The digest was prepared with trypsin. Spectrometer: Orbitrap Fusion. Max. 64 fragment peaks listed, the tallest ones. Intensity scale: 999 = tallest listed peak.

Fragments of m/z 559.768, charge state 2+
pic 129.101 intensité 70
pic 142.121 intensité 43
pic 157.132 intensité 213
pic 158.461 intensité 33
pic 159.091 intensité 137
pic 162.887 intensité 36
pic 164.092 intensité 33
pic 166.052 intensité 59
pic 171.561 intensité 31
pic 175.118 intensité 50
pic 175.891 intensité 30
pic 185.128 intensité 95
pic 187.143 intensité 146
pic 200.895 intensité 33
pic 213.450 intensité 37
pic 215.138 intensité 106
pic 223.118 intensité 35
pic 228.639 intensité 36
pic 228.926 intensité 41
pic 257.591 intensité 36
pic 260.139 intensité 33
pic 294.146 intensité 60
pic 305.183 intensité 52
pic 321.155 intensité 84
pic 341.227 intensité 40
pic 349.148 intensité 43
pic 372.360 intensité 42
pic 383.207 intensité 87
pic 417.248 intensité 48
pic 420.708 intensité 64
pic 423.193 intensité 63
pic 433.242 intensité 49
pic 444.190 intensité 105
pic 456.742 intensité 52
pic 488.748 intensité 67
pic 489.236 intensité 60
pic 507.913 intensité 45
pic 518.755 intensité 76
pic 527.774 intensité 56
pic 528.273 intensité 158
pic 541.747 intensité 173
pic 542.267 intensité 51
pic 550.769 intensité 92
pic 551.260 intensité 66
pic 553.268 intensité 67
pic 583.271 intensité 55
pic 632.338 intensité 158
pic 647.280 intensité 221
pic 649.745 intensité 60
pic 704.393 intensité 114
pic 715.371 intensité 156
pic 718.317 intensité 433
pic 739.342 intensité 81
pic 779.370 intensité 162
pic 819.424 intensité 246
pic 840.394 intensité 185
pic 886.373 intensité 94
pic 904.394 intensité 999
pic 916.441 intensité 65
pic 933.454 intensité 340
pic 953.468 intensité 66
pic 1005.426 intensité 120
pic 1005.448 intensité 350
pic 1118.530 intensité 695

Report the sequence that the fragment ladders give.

For the precursor at m/z 559.768 in charge state 2+, the neutral mass is 1117.521 Da.

y ladder as read from the C-terminus, with water plus a proton (19.018) as the base:
y1 166.052: +147.034 = M(+15.99)
y2 294.146: +128.094 = K
y3 423.193: +129.047 = E
y5 647.280: +224.087 = a gap that may be H + S (this step gives no order)
y6 718.317: +71.037 = A
y7 904.394: +186.077 = W
y8 1005.448: +101.054 = T
Gap from the last y ion to MH+: 113.08 = L/I

The b series goes from the N-terminus, and its starting value is a proton (1.007):
b2 215.138: +214.131 = a gap that may be L/I + T (this step gives no order)
b? 953.468: +738.330 = an unassigned stretch
From the final b ion to the full peptide (MH+, water subtracted): 147.05 = M(+15.99)

So far the sequence reads LTWA(224.087 Da)EKM[Oxidation], with masses in place of the unread parts. Each L may be isoleucine.

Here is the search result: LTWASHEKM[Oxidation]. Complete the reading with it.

- SH: calculated 224.091, observed 224.087
Whole peptide: calculated 1117.523 Da, measured 1117.521.

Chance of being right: 99%
Ions assigned: immonium W at 159.09, y1 at 166.05, a2 at 187.14, b2 at 215.14, y2 at 294.15, b3-H2O at 383.21, y3 at 423.19, y7-NH3++ at 444.19, prec-H2O++ at 550.77, prec-NH3++ at 551.26, y5 at 647.28, y6 at 718.32, y7-CH4SO at 840.39, y7-H2O at 886.37, y7 at 904.39, b8 at 953.47, y8 at 1005.45, prec at 1118.53